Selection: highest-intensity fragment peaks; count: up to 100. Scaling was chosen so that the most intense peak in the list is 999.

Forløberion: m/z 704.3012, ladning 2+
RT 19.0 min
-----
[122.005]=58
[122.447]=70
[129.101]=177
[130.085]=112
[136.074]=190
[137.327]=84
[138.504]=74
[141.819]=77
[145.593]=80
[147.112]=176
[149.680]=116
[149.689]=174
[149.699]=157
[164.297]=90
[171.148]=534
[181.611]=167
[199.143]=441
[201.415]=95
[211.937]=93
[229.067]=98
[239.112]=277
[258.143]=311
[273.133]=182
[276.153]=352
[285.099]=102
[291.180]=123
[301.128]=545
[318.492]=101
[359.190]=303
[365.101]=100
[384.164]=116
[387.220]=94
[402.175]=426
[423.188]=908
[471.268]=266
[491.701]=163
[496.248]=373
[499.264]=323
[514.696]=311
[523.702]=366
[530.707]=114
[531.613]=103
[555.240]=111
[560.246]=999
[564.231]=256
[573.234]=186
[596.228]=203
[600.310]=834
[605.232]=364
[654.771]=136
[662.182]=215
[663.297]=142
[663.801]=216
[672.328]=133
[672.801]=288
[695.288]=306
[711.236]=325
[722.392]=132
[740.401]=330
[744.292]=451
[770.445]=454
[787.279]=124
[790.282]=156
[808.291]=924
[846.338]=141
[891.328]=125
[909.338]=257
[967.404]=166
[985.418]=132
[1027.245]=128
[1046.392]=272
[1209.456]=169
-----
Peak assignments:
- 147.112: y1 +K
- 276.153: y2 +E
- 423.188: y3 +M(+15.99)
- 560.246: y4 +H
- 711.236: y5 +C(+47.98)
- 808.291: y6 +P
- 909.338: y7 +T
- 1046.392: y8 +H
- 523.702: y8 2+
- 1209.456: y9 +Y
- 605.232: y9 2+
- 654.771: y10 2+ +V
- 199.143: b2 +VV
- 499.264: b4 +YH
- 600.310: b5 +T
- 985.418: b8 +PC(+47.98)H
- 129.101: y1-H2O
- 130.085: y1-NH3
- 258.143: y2-H2O
- 359.190: y3-CH4SO
- 496.248: y4-CH4SO
- 744.292: y6-CH4SO
- 790.282: y6-H2O
- 891.328: y7-H2O
- 491.701: y8-CH4SO 2+
- 514.696: y8-H2O 2+
- 573.234: y9-CH4SO 2+
- 596.228: y9-H2O 2+
- 967.404: b8-H2O
- 171.148: a2
- 471.268: a4
- 695.288: precursor-H2O 2+
- 239.112: internal-HT
- 273.133: internal-YH-CO
- 285.099: internal-HM(+15.99)
- 301.128: internal-YH
- 384.164: internal-YHT-H2O
- 402.175: internal-YHT
- 662.182: internal-PC(+47.98)HM(+15.99)E
- 136.074: imm Y
Peptide: VVYHTPC(+47.98)HM(+15.99)EK
Reliability: very likely
Competing matches: none found
Modified residues: trioxidation on C7 and oxidation on M9 | Molecular formula: C59H90N16O20S2 | Precursor error: -5.7 ppm | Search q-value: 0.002 | Residues whose order the peaks leave open: none

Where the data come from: Peptides were produced with trypsin as the protease. Spectra from Orbitrap Fusion Lumos, fragmentation method HCD.